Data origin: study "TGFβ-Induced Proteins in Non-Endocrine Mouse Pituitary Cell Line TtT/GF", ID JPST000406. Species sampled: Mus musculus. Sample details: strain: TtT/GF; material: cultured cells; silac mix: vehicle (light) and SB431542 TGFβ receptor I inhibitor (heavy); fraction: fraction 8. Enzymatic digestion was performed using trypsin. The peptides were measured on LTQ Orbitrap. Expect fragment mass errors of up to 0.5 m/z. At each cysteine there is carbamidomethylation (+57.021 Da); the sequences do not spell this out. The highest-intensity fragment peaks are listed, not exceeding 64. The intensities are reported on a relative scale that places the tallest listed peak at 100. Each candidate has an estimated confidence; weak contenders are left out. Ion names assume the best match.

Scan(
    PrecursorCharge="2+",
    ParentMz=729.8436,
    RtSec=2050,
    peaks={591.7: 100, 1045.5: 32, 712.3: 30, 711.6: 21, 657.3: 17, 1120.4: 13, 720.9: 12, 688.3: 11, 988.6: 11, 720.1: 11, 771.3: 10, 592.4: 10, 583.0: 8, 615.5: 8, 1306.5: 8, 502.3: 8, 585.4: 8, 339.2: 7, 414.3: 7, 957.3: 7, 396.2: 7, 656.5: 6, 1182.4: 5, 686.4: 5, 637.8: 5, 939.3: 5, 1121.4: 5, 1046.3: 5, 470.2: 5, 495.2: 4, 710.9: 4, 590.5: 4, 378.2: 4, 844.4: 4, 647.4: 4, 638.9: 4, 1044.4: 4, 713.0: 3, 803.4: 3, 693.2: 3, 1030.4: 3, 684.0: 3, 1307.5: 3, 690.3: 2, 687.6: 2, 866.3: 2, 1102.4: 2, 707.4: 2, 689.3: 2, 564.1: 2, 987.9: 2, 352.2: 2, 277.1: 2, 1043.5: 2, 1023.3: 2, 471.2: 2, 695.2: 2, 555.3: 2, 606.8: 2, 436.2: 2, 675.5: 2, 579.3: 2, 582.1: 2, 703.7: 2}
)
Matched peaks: 339.2 is y(2)+, 502.3 is y(3)+, 688.3 is y(5)+, 803.4 is y(6)+, 988.6 is y(8)+, 1045.5 is y(9)+, 1182.4 is y(10)+, 591.7 is y(10)++, 277.1 is b(2)+, 414.3 is b(3)+, 771.3 is b(7)+, 957.3 is b(9)+, 1120.4 is b(10)+, 1306.5 is b(11)+, 396.2 is b(3)-H2O+, 939.3 is b(9)-H2O+, 1102.4 is b(10)-H2O+, 720.9 is prec-H2O++, 689.3 is y(5)+ iso1, 1046.3 is y(9)+ iso1, 1121.4 is b(10)+ iso1, 1307.5 is b(11)+ iso1
Putative peptide: FEHGGQDSVYWK[+6.0201]
Posterior probability: 0.99
Modified residues: a heavy SILAC label on K12 | Molecular formula: C61[13C]6H89N17O20 | Theoretical neutral mass: 1457.6671 Da | Precursor error: +3.8 ppm | Explained intensity: 56% | Backbone bonds with an ion: 8 of 11 | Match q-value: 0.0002 | Protein match: F-box only protein 2 (Fbxo2, Q80UW2) | Species: Mus musculus | Neutral mass: 1457.673 Da | Order taken from the database: F1-E2, G5-Q6, S8-V9